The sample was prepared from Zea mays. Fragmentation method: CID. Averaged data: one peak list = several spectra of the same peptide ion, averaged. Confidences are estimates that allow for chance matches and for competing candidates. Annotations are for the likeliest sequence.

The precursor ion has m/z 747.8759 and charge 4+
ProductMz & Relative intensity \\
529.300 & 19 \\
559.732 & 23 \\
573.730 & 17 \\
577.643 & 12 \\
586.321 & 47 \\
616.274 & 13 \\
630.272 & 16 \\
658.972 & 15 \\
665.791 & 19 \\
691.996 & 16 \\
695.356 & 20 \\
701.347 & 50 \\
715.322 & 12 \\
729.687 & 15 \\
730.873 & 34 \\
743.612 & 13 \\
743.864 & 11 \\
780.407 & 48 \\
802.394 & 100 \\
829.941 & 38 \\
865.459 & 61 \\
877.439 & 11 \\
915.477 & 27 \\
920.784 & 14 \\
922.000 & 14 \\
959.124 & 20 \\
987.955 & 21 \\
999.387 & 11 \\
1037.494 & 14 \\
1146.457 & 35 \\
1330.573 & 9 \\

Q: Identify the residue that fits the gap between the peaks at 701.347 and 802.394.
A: That is a gap of 101.047, so it matches threonine (T) (residue mass 101.048).

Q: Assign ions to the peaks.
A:
| m/z | ion |
|---|---|
| 802.394 | y8 |
| 865.459 | y17++ |
| 701.347 | y7 |
| 780.407 | y15++ |
| 586.321 | y6 |
| 829.941 | y16++ |
| 1146.457 | b10 |
| 730.873 | y14++ |
| 915.477 | y9 |
| 987.955 | b18++ |
| 959.124 | y27+++ |
| 695.356 | y13++ |
| 665.791 | b12++ |
| 529.300 | y5 |
| 573.730 | b10++ |
| 630.272 | b11++ |
| 691.996 | b19+++ |
| 729.687 | b20+++ |
| 658.972 | b18+++ |
| 1037.494 | b19++ |
| 920.784 | y26+++ |
| 922.000 | y18++ |
| 743.612 | parent-NH3++++ |
| 715.322 | b13++ |
| 999.387 | b9 |
| 743.864 | parent-NH3++++ isotope |
| 1330.573 | b12 |

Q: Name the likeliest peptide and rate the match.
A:
  IDMGC[Carbamidomethyl]HIDGFIAVVAHTHVITN[Deamidated]GPVTGR 99%

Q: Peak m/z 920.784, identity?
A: m/z 920.784 is due to y26+++, that is, the last 26 residues (MGCHIDGFIAVVAHTHVITNGPVTGR), charge 3+.

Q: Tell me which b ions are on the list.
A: b9, b10, b11, b12, b13, b18, b19 and b20.

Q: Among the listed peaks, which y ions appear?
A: y5, y6, y7, y8, y9, y13, y14, y15, y16, y17, y18, y26 and y27.